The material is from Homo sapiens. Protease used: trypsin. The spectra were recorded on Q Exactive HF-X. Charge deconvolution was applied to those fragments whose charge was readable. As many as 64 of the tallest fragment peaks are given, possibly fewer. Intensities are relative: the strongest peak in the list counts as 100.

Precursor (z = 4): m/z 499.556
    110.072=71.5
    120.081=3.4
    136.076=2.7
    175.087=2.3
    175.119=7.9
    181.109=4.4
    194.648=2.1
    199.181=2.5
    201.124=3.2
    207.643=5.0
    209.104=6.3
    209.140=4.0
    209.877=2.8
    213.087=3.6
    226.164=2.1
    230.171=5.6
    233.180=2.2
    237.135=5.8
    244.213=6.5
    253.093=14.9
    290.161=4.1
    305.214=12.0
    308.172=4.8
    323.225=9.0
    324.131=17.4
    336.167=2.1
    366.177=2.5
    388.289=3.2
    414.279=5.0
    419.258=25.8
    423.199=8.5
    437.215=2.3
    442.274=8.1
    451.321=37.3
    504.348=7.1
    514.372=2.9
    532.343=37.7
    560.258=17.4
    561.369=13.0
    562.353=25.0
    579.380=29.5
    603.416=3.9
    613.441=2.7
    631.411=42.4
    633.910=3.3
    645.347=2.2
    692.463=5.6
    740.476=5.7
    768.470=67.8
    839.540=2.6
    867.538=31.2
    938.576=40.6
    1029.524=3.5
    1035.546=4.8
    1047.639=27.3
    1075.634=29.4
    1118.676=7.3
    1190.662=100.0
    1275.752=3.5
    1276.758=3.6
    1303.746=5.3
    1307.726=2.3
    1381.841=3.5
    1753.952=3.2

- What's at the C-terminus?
  K, that is, lysine.

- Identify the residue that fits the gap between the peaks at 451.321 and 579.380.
  gap=128.059; residue=glutamine (Q); residue mass=128.059

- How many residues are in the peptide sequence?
  Number of residues: 12.

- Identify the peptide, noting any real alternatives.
  1. (tmtpro)-NLVHVAHDLIQK(tmtpro)	confident, 99%

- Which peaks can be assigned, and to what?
  y_1 451.321; y_1(2+) 226.164; y_2 579.380; y_3 692.463; b_1 419.258; b_2 532.343; b_3 631.411; b_4 768.470; b_5 867.538; b_6 938.576; b_7 1075.634; b_8 1190.662; b_9 1303.746; y_2-H2O 561.369; y_2-NH3 562.353; a_2 504.348; a_3 603.416; a_4 740.476; a_5 839.540; a_7 1047.639; a_9 1275.752; int(AH-CO) 181.109; int(AH) 209.104; int(VH-CO) 209.140; int(VH) 237.135; int(HD) 253.093; int(HVA) 308.172; int(AHD) 324.131; int(HDL) 366.177; int(VAHD) 423.199; int(AHDL) 437.215; imm(H) 110.072; tag ion 305.214; a_9 M+1 1276.758

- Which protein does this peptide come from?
  Protein FAM118B (FAM118B, Q9BPY3), residues 99 to 110.

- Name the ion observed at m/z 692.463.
  m/z 692.463: y_3, the last 3 residues (IQK), charge 1+.